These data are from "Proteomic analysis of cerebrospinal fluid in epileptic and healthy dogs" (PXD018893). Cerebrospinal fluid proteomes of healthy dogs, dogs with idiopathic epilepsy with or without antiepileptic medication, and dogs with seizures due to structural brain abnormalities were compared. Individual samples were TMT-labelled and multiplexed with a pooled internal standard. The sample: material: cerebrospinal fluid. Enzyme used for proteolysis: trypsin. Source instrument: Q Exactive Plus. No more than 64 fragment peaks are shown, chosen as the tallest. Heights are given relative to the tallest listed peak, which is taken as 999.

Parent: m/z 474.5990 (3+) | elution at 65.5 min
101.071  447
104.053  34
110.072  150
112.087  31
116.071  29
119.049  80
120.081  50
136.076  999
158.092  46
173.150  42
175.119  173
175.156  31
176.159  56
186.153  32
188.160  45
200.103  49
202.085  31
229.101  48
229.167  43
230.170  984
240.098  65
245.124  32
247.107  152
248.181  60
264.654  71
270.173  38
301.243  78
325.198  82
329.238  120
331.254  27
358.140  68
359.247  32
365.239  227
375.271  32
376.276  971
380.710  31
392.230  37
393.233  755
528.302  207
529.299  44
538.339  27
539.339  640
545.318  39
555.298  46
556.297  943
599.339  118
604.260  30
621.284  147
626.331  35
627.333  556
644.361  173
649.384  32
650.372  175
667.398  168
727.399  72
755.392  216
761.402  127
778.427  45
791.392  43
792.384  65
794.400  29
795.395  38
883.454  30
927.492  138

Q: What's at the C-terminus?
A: Lysine, i.e. K.

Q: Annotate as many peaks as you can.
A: [(376.276, "y1 +K(tmt)"), (539.339, "y2 +Y"), (270.173, "y2^2"), (667.398, "y3 +Q"), (393.233, "b1 +(tmt)-Y"), (556.297, "b2 +Y"), (627.333, "b3 +A"), (755.392, "b4 +Q"), (883.454, "b5 +Q"), (359.247, "y1-NH3"), (649.384, "y3-H2O"), (650.372, "y3-NH3"), (778.427, "y4-NH3"), (365.239, "a1"), (528.302, "a2"), (599.339, "a3"), (727.399, "a4"), (200.103, "internal AQ"), (101.071, "imm. Q"), (136.076, "imm. Y"), (230.170, "intact tag")]

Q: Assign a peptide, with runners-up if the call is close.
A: (tmt)-YYAQQYK(tmt), 0.99